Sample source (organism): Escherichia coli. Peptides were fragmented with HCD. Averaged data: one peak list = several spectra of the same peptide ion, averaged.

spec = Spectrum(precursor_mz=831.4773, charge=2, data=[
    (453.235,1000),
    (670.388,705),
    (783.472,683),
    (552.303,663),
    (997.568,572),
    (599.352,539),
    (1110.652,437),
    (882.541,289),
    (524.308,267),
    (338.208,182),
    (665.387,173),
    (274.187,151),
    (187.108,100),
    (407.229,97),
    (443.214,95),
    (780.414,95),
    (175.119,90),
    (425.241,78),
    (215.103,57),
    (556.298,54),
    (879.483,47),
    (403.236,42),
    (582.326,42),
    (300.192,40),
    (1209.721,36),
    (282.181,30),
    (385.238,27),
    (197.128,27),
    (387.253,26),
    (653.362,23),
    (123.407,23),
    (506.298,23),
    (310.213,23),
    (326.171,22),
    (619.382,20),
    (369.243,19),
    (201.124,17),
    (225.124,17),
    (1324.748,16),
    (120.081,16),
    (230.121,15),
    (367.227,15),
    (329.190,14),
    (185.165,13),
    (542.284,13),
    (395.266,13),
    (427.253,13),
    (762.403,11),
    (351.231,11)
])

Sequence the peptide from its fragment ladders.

Precursor neutral mass is 1660.940 Da (m/z 831.4773, charge state 2+).

y ions in order from the C-terminus, measured from water plus a proton (19.018):
y1 175.119: +156.101 = R
y2 274.187: +99.068 = V
y ion 599.352: +325.165 = a gap of unknown composition
y ion 670.388: +71.036 = A
y ion 783.472: +113.084 = L/I
y ion 882.541: +99.069 = V
y ion 997.568: +115.027 = D
y ion 1110.652: +113.084 = L/I
y ion 1209.721: +99.069 = V
y ion 1324.748: +115.027 = D
Gap from the last y ion to MH+: 337.20 = a gap of unknown composition

Starting from a proton (1.007), the b series reads from the N-terminus:
b ion 225.124: +224.117 = a gap of unknown composition
b ion 338.208: +113.084 = L/I
b ion 453.235: +115.027 = D
b ion 552.303: +99.068 = V
b ion 665.387: +113.084 = L/I
b ion 780.414: +115.027 = D
b ion 879.483: +99.069 = V

Sequence with mass gaps: [gap 224.117]LDVLDVLA[gap 325.165]VR. Any L could be I.

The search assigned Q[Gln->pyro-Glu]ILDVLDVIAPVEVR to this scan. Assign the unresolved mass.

Q[Gln->pyro-Glu]I weighs 224.116, for the gap of 224.117.
PVE weighs 325.164, for the gap of 325.165.
The peptide's calculated mass is 1660.940 Da.

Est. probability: 99%
Peak labels:
b4 453.235
y6 670.388
y7 783.472
b5 552.303
y9 997.568
y5 599.352
y10 1110.652
y8 882.541
a5 524.308
b3 338.208
b6 665.387
y2 274.187
DV-CO internal 187.108
DVLD internal 443.214
b7 780.414
y1 175.119
a4 425.241
DV internal 215.103
b8 879.483
y5-NH3 582.326
y11 1209.721
IAP internal 282.181
a2 197.128
y6-NH3 653.362
a3 310.213
PVE internal 326.171
b2 225.124
y12 1324.748
VLDV internal 427.253
b7-H2O 762.403